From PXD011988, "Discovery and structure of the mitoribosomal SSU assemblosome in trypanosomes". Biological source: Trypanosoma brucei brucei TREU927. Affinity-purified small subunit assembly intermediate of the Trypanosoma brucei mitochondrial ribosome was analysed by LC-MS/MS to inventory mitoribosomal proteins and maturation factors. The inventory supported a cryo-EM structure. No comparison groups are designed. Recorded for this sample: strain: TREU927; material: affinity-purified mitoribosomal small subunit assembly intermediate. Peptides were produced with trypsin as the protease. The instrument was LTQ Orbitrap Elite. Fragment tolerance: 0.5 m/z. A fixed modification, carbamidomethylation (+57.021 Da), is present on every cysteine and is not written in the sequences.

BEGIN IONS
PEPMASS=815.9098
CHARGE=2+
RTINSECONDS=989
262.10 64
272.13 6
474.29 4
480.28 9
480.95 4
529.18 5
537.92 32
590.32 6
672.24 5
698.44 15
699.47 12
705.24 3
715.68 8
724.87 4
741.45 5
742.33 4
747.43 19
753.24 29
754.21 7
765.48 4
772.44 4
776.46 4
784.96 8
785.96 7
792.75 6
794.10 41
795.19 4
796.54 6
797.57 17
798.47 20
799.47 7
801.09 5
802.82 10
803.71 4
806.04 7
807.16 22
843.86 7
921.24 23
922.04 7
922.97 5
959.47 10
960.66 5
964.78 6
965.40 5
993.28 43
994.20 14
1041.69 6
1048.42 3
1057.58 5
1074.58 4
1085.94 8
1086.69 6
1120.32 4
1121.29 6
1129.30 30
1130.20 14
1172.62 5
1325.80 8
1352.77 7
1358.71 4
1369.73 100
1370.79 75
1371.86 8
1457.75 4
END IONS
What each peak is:
262.10	y2 +SR
590.32	y5 +VND
959.47	y8 +VNR
480.28	y8²⁺
1074.58	y9 +D
537.92	y9²⁺
715.68	y13²⁺
765.48	y14²⁺ +V
672.24	b7
1041.69	b10 +VNR
1369.73	b13 +VND
474.29	y4-NH3
1057.58	y9-NH3
1172.62	y10-NH3
753.24	b8-H2O
529.18	a6
807.16	prec-H2O²⁺
754.21	b8-H2O isotope
960.66	y8 isotope
1370.79	b13 isotope
Proposed sequence: TVGAIDDVNRVNDSR
Confidence in the match: strong, 90%
Also possible: none in contention
Formula: C65H111N23O26 | Monoisotopic mass: 1629.8071 Da | Mass error: -1.2 ppm | Share of listed intensity explained: 48% | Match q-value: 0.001 | Protein's organism: Trypanosoma brucei | Stretches of unproven order: G3-D6, V8-R10, V11-D13, S14-R15